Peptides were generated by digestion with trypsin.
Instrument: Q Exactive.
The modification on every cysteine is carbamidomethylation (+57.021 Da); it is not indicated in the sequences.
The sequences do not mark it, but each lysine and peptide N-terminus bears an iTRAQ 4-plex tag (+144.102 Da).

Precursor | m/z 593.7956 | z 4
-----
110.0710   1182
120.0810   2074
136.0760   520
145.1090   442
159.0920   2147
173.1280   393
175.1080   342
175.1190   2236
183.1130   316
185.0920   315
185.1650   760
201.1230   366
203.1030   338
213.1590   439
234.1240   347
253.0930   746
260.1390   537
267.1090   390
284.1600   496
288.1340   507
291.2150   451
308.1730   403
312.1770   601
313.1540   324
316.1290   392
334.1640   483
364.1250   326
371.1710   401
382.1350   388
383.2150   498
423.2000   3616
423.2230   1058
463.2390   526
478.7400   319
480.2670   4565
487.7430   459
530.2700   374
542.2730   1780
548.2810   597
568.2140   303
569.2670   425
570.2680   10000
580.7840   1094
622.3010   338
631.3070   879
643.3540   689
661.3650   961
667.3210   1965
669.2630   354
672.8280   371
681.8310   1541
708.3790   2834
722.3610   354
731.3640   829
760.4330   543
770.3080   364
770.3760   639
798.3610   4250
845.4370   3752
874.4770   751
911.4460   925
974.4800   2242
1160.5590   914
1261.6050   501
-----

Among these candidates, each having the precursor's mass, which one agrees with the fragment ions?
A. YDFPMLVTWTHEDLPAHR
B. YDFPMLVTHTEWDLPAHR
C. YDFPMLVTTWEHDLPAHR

C. b and y ions with a match: 17 for A, 15 for B and 21 for C.

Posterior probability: 99%
Peak labels: Imm-H 110.0710 | Imm-F 120.0810 | Imm-Y 136.0760 | intact tag 145.1090 | Imm-W 159.0920 | internal-VT-28 173.1280 | internal-TT-28 175.1080 | y(1) 175.1190 | internal-VT-18 183.1130 | internal-TT-18 185.0920 | internal-LV-28 185.1650 | internal-VT 201.1230 | internal-TT 203.1030 | internal-LV 213.1590 | internal-HD 253.0930 | internal-TW-28 260.1390 | internal-EH 267.1090 | internal-TW 288.1340 | b(1) 308.1730 | y(2) 312.1770 | internal-WE 316.1290 | internal-EHD-18 364.1250 | internal-EHD 382.1350 | y(3) 383.2150 | b(2) 423.2000 | y(7)^2 423.2230 | y(4)-17 463.2390 | y(8)-18^2 478.7400 | y(4) 480.2670 | y(8)^2 487.7430 | a(3) 542.2730 | internal-WEHD 568.2140 | b(3) 570.2680 | y(9)^2 580.7840 | y(10)-18^2 622.3010 | y(10)^2 631.3070 | b(4) 667.3210 | y(11)-18^2 672.8280 | y(11)^2 681.8310 | y(6) 708.3790 | y(12)-18^2 722.3610 | y(12)^2 731.3640 | b(5) 798.3610 | y(7) 845.4370 | b(6) 911.4460 | y(8) 974.4800 | y(9) 1160.5590 | y(10) 1261.6050